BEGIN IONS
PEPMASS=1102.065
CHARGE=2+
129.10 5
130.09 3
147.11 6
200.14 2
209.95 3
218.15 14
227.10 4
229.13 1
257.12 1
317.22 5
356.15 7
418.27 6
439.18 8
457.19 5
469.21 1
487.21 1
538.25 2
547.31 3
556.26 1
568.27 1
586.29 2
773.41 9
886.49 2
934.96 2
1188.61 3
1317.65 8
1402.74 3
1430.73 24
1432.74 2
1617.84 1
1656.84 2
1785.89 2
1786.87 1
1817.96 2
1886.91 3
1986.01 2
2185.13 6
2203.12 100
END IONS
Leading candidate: GAGAETVGLRFEELPEETVAK (prob. 99%)
Modified residues: none; Molecular formula: C96H155N25O34; Explained intensity: 90%; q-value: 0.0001; Organism: Bacillus subtilis; Neutral mass: 2202.115 Da; Order not shown by the fragments: G1-A4, G8-E12, P15-E16
Peak assignments: 129.10 (y1-H2O), 130.09 (y1-NH3), 147.11 (y1), 200.14 (y2-H2O), 218.15 (y2), 227.10 (int(PE)), 229.13 (a4), 257.12 (b4), 317.22 (y3), 356.15 (int(PEE)), 418.27 (y4), 457.19 (int(PEET)), 469.21 (b6-H2O), 487.21 (b6), 547.31 (y5), 556.26 (int(PEETV)), 568.27 (b7-H2O), 586.29 (b7), 773.41 (y7), 886.49 (y8), 934.96 (b18-H2O++), 1188.61 (b12), 1317.65 (b13), 1402.74 (a14), 1430.73 (b14), 1617.84 (y14), 1656.84 (b16), 1817.96 (y16), 1886.91 (b18), 1986.01 (b19), 2203.12 (p)

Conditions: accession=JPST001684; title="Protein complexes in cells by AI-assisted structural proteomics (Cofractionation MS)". Material from Bacillus subtilis subsp. subtilis str. 168 was analysed. Conditions of this sample: strain: 168. enzyme=trypsin. Instrument = Q Exactive.